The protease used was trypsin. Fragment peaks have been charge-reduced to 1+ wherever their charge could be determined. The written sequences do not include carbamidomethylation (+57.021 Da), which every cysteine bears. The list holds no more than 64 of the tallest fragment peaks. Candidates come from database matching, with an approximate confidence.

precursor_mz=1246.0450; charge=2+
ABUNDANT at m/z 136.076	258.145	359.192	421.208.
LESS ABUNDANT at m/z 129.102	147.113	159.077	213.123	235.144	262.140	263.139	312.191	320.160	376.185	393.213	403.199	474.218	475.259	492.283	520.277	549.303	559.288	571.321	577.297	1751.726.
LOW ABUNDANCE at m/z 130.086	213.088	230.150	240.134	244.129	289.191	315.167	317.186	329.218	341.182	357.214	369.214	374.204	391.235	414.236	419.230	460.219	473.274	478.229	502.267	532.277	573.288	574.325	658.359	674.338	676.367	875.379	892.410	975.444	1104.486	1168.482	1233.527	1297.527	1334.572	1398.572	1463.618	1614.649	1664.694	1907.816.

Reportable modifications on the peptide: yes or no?
Yes, the following: oxidation on M15 and dioxidation on W16.

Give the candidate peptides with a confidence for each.
TGVYVGVSNSETEEM[Oxidation]W[Dioxidation]TVDPDK
Probability correct: 0.90

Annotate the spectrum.
147.113: y1 | 262.140: y2 | 359.192: y3 | 474.218: y4 | 573.288: y5 | 674.338: y6 | 892.410: y7 | 1168.482: y9 | 1297.527: y10 | 1398.572: y11 | 1614.649: y13 | 159.077: b2 | 258.145: b3 | 421.208: b4 | 520.277: b5 | 577.297: b6 | 676.367: b7 | 129.102: y1-H2O | 130.086: y1-NH3 | 244.129: y2-H2O | 341.182: y3-H2O | 875.379: y7-NH3 | 975.444: y8-CH4SO | 1104.486: y9-CH4SO | 1233.527: y10-CH4SO | 1334.572: y11-CH4SO | 1463.618: y12-CH4SO | 1664.694: y14-CH4SO | 1751.726: y15-CH4SO | 1907.816: y17-CH4SO | 240.134: b3-H2O | 403.199: b4-H2O | 502.267: b5-H2O | 559.288: b6-H2O | 658.359: b7-H2O | 230.150: a3 | 393.213: a4 | 492.283: a5 | 549.303: a6 | 213.088: internal-DP | 235.144: internal-VY-CO | 263.139: internal-VY | 320.160: internal-GVY | 419.230: internal-GVYV | 136.076: immonium Y

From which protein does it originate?
Fatty acid synthase (SFRICE_016610, A0A2H1WN88, Spodoptera frugiperda), residues 180 to 201 (not unique: other genes encoding it, 1).

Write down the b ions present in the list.
b2, b3, b4, b5, b6 and b7.